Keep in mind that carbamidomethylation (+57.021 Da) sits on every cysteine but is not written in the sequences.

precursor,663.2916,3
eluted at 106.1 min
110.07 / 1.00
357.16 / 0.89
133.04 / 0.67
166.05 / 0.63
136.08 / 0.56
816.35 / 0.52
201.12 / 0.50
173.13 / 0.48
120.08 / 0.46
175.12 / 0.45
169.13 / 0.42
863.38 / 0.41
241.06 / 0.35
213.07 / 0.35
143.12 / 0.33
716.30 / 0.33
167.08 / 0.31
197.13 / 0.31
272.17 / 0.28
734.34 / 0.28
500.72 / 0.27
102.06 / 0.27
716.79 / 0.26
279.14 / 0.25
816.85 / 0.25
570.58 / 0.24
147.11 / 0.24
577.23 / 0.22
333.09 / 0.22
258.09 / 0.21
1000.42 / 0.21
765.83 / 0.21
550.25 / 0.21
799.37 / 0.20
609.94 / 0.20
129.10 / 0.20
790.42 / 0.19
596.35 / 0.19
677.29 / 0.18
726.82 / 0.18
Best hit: CPVTVCGDVHGQFHDLM(ox)
Estimated confidence: near certain, 99%
Mods: oxidation on M17; Molecular formula: C83H126N24O27S3; Precursor mass error: +7.2 ppm; Intensity explained: 64%; Bond coverage: 10 of 16; Neutral mass: 1986.853 Da
Identified fragments: 102.06 (y1-CH4SO), 110.07 (Imm-H), 120.08 (Imm-F), 133.04 (a1), 166.05 (y1), 169.13 (int. PV-CO), 173.13 (int. VT-CO), 197.13 (int. PV), 201.12 (int. VT), 258.09 (b2), 279.14 (y2), 333.09 (int. CGD), 357.16 (b3), 500.72 (y8²⁺), 550.25 (y9²⁺), 609.94 (y16³⁺), 716.30 (y12²⁺), 765.83 (y13²⁺), 799.37 (y7-CH4SO), 816.35 (y14²⁺), 863.38 (y7), 1000.42 (y8)

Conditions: The sample was obtained from Homo sapiens. Sample conditions: material: colorectal tissue, microdissected cells (FFPE); clinical group: cancer. The method of fragmentation was HCD.